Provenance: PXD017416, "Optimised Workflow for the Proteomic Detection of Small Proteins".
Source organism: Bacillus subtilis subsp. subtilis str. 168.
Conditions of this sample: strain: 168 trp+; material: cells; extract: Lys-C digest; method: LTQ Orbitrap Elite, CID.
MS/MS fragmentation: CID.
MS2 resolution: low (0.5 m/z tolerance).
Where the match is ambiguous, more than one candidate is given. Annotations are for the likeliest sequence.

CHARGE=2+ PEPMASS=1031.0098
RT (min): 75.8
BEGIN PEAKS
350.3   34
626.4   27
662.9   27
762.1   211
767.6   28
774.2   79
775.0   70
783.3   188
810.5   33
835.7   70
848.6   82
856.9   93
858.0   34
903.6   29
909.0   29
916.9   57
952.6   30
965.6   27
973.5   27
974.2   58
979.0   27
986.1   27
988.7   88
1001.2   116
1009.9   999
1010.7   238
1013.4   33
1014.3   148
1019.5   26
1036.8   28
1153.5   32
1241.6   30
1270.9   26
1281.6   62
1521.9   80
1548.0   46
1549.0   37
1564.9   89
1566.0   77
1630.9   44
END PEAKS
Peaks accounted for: 767.6 [y7], 1281.6 [y12], 1564.9 [y15], 783.3 [y15^2+], 856.9 [y16^2+], 973.5 [y18^2+], 350.3 [b3], 762.1 [b7-18], 1566.0 [y15 M+1]
Top hit: DAYFPGEEVQGTVHVK(carb)GGK
ID confidence: doubtful
Other candidates: DAYFPGEEVQGTVHVKGGK(carb) (doubtful)